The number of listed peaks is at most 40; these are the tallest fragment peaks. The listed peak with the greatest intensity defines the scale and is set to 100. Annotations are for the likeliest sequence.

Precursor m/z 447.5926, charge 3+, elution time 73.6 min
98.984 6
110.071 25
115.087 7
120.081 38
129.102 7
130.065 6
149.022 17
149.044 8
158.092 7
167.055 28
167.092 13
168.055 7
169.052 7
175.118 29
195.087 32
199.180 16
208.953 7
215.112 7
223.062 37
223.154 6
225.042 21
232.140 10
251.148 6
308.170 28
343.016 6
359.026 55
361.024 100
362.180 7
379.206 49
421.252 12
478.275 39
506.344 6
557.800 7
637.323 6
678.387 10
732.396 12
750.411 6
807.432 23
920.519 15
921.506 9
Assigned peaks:
imm. H	110.071
imm. F	120.081
y1-NH3	158.092
GH-CO internal	167.092
y1	175.118
GH internal	195.087
a2	199.180
y2-NH3	215.112
HI-CO internal	223.154
y2	232.140
HI internal	251.148
LGH internal	308.170
y3-NH3	362.180
y3	379.206
b4	421.252
y4	478.275
y10++	557.800
y6	678.387
b7-H2O	732.396
b7	750.411
y7	807.432
y8	920.519
Interpretation: LLGHIESIVFGR [confident, 99%]
Error: -3.9 ppm
Matched intensity: 54%
Species: Nitrospira moscoviensis
Neutral mass: 1339.756 Da
Stretches of unproven order: G3-H4

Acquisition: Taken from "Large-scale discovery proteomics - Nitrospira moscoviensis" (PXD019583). The analysed material came from Nitrospira moscoviensis. Experimental condition: run type: fraction series; strain: M-1; genome: NZ_CP011801.1; material: cells; medium: NOB mineral salts medium with nitrite; setting: membrane bioreactor, steady state; extract: soluble protein fraction, high pH reversed-phase fractionated; fraction: high pH fraction 8. Enzymatic digestion was performed using trypsin. MS/MS acquired on Q Exactive.